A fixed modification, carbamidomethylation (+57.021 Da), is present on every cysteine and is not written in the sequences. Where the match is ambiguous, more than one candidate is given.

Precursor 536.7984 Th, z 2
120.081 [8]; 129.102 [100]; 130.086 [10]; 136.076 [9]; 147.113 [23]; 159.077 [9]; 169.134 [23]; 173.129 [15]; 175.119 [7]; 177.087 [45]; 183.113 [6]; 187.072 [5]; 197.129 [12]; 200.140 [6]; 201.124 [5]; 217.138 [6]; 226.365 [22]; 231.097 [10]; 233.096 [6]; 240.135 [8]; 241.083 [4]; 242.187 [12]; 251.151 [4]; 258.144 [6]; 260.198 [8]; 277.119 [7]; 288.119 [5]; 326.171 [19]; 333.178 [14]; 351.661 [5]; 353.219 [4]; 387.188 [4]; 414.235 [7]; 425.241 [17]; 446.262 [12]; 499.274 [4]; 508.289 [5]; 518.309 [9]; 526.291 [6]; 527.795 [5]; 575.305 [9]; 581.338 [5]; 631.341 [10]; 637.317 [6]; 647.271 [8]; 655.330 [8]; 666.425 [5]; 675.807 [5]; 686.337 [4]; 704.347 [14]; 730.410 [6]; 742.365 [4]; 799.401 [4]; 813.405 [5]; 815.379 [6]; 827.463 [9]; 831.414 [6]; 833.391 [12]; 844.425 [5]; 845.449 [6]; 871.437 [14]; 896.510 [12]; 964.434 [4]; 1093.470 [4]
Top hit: IKPVEVTESA (low)
Peaks accounted for: y2+ at 177.087, y8+ at 831.414, b2+ at 242.187, b6+ at 666.425, b8+ at 896.510, y2-H2O+ at 159.077, y3-H2O+ at 288.119, y8-H2O+ at 813.405, p-H2O++ at 527.795

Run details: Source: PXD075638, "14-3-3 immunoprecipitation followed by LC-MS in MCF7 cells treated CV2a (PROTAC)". Sample organism: Homo sapiens. Recorded for this sample: strain: MCF7; material: cells; extract: pan-14-3-3 immunoprecipitation. Enzyme used for proteolysis: trypsin. Instrument = Orbitrap Exploris 480; fragmentation = HCD.